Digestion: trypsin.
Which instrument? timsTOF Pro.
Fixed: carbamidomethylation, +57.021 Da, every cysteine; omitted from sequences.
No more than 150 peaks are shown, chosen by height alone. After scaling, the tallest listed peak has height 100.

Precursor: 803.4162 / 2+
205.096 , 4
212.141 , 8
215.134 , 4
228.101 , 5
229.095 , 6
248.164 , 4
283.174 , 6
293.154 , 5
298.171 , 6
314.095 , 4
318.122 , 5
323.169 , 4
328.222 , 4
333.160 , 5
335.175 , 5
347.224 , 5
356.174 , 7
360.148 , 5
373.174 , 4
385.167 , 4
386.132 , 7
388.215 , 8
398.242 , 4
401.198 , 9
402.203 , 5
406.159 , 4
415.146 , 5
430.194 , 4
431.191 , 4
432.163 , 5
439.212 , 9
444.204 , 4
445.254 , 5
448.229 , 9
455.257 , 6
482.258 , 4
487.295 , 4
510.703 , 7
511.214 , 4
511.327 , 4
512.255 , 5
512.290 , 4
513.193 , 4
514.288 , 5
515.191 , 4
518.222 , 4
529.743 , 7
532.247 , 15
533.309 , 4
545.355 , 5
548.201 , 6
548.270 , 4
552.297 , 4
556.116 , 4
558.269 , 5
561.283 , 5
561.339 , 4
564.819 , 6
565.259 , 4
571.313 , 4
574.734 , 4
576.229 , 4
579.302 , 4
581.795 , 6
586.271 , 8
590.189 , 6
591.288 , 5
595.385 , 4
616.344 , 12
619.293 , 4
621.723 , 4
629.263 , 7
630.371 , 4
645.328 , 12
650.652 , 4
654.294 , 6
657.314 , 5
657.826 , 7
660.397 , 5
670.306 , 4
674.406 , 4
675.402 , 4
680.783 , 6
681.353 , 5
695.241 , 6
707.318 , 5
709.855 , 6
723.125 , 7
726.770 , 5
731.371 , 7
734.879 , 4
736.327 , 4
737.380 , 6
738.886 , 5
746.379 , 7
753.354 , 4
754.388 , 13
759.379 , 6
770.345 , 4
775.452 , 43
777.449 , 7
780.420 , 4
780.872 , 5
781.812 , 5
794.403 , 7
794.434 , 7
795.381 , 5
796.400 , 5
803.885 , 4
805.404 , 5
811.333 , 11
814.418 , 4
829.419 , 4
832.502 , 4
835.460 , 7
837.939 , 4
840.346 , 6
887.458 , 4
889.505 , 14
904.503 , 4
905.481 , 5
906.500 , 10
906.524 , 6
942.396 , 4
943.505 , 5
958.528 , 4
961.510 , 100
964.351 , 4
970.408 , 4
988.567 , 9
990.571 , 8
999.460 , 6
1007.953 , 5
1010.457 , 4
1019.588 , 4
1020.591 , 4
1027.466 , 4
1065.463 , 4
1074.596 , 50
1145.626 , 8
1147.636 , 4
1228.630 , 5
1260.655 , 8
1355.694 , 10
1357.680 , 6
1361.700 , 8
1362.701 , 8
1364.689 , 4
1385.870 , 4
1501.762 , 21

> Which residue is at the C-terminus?
Arginine (R)

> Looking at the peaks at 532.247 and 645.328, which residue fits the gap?
The gap comes to 113.081. The residue that fits is leucine or isoleucine (L/I), residue mass 113.084.

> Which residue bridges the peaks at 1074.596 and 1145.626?
The spacing comes out at 71.030. That corresponds to alanine (A), residue mass 71.037.

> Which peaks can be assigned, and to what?
448.23 y3, 674.41 y5, 775.45 y6, 904.50 y7, 961.51 y8, 1074.60 y9, 1145.63 y10, 1260.66 y11, 1361.70 y12, 681.35 y12^2+, 532.25 b5, 645.33 b6, 318.12 y2-NH3, 887.46 y7-NH3, 943.51 y8-H2O, 794.40 precursor-H2O^2+, 328.22 internal TIL, 1362.70 y12 isotope

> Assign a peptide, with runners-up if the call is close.
  LMTDAIGETILLCR, probability 0.99